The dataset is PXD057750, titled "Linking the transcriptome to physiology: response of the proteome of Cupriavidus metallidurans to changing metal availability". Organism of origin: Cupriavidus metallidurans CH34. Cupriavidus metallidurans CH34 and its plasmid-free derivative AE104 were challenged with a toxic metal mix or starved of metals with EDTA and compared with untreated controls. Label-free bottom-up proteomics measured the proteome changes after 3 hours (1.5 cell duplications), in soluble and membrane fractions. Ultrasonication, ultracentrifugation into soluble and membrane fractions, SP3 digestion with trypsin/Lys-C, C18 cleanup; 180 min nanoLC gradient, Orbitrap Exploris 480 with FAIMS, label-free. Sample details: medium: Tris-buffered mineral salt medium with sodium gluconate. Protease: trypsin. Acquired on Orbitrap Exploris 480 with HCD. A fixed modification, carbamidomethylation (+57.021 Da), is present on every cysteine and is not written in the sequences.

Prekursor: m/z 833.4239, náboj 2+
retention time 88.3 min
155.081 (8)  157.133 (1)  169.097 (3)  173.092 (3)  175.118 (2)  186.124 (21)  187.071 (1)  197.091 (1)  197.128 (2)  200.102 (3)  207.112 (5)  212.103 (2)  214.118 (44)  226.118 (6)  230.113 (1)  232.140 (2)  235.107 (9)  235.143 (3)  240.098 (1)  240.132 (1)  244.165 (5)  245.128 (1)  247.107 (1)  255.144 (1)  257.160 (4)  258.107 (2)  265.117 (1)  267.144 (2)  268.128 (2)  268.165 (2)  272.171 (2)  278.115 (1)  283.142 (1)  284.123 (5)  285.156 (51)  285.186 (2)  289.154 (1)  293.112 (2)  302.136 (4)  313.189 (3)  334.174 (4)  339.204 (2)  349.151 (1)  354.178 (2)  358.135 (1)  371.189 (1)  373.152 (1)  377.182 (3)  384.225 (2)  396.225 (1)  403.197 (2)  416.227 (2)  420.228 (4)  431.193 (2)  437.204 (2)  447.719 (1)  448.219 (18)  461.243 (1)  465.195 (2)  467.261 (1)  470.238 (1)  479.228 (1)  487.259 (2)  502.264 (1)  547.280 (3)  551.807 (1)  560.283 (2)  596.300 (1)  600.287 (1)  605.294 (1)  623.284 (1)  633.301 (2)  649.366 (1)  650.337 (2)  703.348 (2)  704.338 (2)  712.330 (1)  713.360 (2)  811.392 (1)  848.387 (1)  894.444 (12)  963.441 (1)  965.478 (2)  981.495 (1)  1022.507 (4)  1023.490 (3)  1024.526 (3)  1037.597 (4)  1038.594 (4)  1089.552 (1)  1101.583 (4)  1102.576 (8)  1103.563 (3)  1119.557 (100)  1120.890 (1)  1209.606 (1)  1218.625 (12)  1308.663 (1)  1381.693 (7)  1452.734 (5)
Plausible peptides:
1. NVAYVPGAPFYAGSPR (0.99)
Modifications: none
Formula: C78H112N20O21
Error: +1.3 ppm
Share of listed intensity explained: 73%
Backbone bonds with an ion: 11 of 15
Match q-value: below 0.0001
Protein's organism: Cupriavidus metallidurans
Annotated peaks:
- internal-PG, 155.08
- internal-AP, 169.10
- y1, 175.12
- a2, 186.12
- b2-NH3, 197.09
- internal-VP, 197.13
- internal-AY-CO, 207.11
- b2, 214.12
- internal-PGA, 226.12
- internal-AY, 235.11
- internal-PF, 245.13
- y2-NH3, 255.14
- a3, 257.16
- b3-H2O, 267.14
- b3-NH3, 268.13
- y2, 272.17
- b3, 285.16
- internal-VAY, 334.17
- y4, 416.23
- b4-NH3, 431.19
- y8++, 447.72
- b4, 448.22
- y5-NH3, 470.24
- internal-APFY, 479.23
- y5, 487.26
- b5, 547.28
- y11++, 560.28
- internal-PFYAGS, 623.28
- y6-NH3, 633.30
- y8, 894.44
- y9, 965.48
- y10, 1022.51
- y11, 1119.56
- y12, 1218.63
- y13, 1381.69
- y14, 1452.73